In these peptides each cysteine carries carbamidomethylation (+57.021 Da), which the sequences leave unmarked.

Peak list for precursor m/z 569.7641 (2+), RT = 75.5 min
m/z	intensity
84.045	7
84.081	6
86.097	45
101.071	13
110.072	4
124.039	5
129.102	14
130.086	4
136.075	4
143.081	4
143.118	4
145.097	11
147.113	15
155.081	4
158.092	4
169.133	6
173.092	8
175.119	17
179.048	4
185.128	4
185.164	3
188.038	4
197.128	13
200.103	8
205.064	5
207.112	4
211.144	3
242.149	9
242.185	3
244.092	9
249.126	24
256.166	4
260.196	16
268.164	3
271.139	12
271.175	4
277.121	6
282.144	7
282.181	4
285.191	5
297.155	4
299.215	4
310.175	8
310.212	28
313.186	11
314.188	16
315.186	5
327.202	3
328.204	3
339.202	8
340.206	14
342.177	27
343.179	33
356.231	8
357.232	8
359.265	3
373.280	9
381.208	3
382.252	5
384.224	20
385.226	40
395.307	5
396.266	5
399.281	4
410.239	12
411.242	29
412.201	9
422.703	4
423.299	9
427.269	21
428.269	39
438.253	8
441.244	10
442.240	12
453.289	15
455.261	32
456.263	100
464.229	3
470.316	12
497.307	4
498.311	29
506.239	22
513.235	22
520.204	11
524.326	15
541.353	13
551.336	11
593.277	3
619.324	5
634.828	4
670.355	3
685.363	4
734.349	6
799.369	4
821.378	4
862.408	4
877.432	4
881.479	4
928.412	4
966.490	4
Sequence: M[Dioxidation]LQDIPSM[Oxidation]R (0.35)
Measured neutral mass: 1137.514 Da
Interpreted peaks: 84.045: immonium Q-NH3; 86.097: immonium L/I; 101.071: immonium Q; 158.092: y1-NH3; 175.119: y1; 249.126: a2; 277.121: b2; 422.703: y7-H2O(2+); 442.240: y4-CH4SO; 506.239: y4; 520.204: b4; 619.324: y5; 670.355: y6-CH4SO; 734.349: y6; 799.369: b7-H2O; 862.408: y7

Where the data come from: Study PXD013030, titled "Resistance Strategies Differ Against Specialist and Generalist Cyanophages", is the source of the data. The proteins had been digested by trypsin. Fragmentation: HCD; instrument: Q Exactive.